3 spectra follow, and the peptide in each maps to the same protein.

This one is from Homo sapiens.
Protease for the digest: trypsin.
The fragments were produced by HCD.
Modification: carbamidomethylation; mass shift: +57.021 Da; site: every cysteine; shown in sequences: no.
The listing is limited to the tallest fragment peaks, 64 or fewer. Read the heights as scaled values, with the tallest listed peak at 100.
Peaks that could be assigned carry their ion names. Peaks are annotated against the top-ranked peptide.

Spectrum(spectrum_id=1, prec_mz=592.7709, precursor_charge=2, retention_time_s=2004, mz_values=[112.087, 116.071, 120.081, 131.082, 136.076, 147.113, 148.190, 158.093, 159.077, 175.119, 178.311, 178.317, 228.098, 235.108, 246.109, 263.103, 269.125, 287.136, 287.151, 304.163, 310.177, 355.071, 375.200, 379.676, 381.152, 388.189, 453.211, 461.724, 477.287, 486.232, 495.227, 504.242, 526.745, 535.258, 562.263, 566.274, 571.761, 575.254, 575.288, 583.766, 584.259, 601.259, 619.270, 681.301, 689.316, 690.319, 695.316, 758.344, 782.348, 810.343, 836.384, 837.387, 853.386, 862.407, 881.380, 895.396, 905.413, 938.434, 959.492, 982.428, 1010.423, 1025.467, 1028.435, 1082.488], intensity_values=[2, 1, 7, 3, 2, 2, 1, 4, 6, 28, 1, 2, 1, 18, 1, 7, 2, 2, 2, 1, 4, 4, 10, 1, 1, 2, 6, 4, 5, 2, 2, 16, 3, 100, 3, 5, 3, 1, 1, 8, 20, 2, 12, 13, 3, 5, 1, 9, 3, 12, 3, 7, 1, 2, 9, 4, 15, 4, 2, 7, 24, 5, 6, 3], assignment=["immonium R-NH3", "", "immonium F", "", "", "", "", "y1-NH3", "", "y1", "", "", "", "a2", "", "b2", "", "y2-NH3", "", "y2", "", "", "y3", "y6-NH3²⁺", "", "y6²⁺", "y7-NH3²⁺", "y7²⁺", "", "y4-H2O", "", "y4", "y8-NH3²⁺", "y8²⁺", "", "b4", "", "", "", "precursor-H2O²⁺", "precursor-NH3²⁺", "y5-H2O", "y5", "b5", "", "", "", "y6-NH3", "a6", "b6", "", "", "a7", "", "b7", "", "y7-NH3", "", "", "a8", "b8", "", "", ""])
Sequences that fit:
#1 DFFRDEAER - high, 99%

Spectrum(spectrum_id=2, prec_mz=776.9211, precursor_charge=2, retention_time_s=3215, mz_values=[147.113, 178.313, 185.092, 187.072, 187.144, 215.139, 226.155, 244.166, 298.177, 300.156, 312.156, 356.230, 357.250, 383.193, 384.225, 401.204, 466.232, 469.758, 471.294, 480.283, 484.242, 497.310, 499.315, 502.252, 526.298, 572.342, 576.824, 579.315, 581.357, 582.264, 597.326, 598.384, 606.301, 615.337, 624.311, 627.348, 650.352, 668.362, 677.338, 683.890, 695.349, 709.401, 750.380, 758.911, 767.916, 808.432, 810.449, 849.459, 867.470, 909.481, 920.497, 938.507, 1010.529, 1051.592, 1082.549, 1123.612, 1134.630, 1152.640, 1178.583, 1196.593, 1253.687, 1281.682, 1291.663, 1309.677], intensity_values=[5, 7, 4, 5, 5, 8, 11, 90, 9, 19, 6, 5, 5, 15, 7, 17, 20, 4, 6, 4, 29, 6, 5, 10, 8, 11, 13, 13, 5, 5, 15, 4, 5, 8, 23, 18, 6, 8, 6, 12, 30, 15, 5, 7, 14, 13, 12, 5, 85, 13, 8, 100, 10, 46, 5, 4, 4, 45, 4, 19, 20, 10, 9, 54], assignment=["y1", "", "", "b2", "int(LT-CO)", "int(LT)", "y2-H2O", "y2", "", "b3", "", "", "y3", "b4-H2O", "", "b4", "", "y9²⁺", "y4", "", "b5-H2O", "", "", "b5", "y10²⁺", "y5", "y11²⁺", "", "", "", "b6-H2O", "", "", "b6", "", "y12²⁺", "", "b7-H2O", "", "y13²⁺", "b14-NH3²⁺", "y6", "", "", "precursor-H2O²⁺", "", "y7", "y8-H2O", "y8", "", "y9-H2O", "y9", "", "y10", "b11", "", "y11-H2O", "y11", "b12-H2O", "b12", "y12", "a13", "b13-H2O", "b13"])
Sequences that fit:
#1 AN[+0.9840]LTTLAGTHTNIPK - high, 98%

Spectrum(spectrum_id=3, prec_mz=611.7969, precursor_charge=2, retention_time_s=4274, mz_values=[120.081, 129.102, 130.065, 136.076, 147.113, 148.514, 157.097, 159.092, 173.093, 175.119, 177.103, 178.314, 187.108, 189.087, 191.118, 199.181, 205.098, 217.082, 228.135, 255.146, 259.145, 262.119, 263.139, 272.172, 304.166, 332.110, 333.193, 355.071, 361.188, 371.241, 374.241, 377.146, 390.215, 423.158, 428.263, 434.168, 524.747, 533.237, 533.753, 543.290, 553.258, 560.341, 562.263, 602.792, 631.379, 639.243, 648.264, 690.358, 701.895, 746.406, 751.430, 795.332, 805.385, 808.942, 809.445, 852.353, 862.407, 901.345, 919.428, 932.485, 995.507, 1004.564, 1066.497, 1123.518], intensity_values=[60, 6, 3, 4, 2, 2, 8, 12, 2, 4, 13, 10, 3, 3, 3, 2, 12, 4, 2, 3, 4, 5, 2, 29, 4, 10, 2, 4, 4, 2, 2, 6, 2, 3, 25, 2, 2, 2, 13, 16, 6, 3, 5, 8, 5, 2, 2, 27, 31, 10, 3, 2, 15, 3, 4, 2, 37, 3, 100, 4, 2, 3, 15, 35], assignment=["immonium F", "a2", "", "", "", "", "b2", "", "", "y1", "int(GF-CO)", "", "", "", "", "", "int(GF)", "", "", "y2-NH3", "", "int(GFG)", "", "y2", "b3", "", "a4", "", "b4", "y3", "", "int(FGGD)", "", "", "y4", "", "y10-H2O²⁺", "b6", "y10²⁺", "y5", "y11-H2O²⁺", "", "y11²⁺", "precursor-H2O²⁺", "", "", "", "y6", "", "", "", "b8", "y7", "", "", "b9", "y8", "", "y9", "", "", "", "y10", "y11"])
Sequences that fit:
#1 VGFGGDFDGVPR - high, 99%

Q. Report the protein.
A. Dipeptidase 1 (DPEP1, P16444).

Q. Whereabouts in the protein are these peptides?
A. DFFRDEAER (17-25), ANLTTLAGTHTNIPK (56-70), VGFGGDFDGVPR (299-310).

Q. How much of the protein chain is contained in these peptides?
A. That is 36 of 411 residues, so 9%.